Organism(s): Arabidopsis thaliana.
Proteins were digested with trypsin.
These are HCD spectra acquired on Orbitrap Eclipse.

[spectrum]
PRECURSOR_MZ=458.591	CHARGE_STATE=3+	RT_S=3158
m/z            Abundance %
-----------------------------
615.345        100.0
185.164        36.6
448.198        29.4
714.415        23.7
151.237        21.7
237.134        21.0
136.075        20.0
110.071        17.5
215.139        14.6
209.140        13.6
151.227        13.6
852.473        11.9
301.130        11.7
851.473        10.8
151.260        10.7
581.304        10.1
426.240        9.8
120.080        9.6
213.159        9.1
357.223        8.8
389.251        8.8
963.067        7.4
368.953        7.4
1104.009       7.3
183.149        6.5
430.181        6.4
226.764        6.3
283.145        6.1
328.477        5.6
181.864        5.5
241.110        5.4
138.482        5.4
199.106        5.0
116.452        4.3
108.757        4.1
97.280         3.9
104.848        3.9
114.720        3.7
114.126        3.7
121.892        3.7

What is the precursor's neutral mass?
1372.751 Da, found by subtracting 1.00728 from the m/z and multiplying the difference by 3.

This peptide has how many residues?
It contains 11 residues.

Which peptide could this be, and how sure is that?
* VLFYHVPELTR 0.99

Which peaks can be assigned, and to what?
y5 615.345; a2 185.164; internal FYH 448.198; y6 714.415; internal HV 237.134; immonium Y 136.075; immonium H 110.071; internal LT 215.139; internal HV-CO 209.140; internal YH 301.130; y7 851.473; y9(2+) 581.304; y7(2+) 426.240; immonium F 120.080; b2 213.159; y3 389.251

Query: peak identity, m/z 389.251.
m/z 389.251 is y3: the last 3 residues (LTR), charge 1+.

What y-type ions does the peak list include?
y3, y5, y6, y7 and y9.

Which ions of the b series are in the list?
b2.